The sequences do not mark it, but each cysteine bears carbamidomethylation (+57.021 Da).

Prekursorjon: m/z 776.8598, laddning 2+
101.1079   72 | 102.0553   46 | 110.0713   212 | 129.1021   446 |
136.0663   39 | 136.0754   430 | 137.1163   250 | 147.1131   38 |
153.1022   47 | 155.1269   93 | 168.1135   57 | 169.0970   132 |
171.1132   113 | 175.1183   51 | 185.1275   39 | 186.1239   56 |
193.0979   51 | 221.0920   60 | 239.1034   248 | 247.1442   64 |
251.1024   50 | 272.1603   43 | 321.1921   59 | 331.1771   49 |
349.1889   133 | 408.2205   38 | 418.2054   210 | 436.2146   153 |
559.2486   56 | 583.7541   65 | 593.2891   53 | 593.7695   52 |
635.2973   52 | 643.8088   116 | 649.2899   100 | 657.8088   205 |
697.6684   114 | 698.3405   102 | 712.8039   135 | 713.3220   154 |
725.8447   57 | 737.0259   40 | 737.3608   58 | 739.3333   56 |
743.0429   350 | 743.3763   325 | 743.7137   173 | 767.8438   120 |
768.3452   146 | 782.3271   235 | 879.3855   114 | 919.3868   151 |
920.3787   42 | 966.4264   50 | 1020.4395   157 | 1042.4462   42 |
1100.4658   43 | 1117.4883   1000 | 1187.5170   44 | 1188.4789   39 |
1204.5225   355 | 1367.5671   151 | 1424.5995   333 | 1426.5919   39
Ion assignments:
239.1034  y(2) +YG
782.3271  y(6)
919.3868  y(7) +H
1020.4395  y(8) +T
1117.4883  y(9) +P
559.2486  y(9)(2+)
1204.5225  y(10) +S
1367.5671  y(11) +Y
1424.5995  y(12) +G
712.8039  y(12)(2+)
186.1239  b(2) +KG
349.1889  b(3) +Y
436.2146  b(4) +S
593.2891  b(10)(2+)
657.8088  b(11)(2+) +E
739.3333  b(12)(2+) +Y
221.0920  y(2)-H2O
1100.4658  y(9)-NH3
1187.5170  y(10)-NH3
593.7695  y(10)-H2O(2+)
168.1135  b(2)-H2O
169.0970  b(2)-NH3
331.1771  b(3)-H2O
418.2054  b(4)-H2O
649.2899  b(11)-NH3(2+)
101.1079  a(1)
321.1921  a(3)
408.2205  a(4)
767.8438  prec-H2O(2+)
768.3452  prec-NH3(2+)
251.1024  int YS
102.0553  imm E
110.0713  imm H
136.0754  imm Y
Best candidate: KGYSPTHREEEYG
Confidence: 99%
Elemental formula: C67H97N19O24 | Calculated monoisotopic mass: 1551.6954 Da | Mass error: +6.2 ppm | Intensity explained: 63% | Backbone bonds with an ion: 10 of 12 | Protein match: Filaggrin (FLG, P20930) | Location: 162-174 | Species: Homo sapiens

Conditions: Species of origin: Homo sapiens. Sample details: material: breast tumour tissue (FFPE) spiked with super-SILAC mix. MS/MS fragmentation: HCD.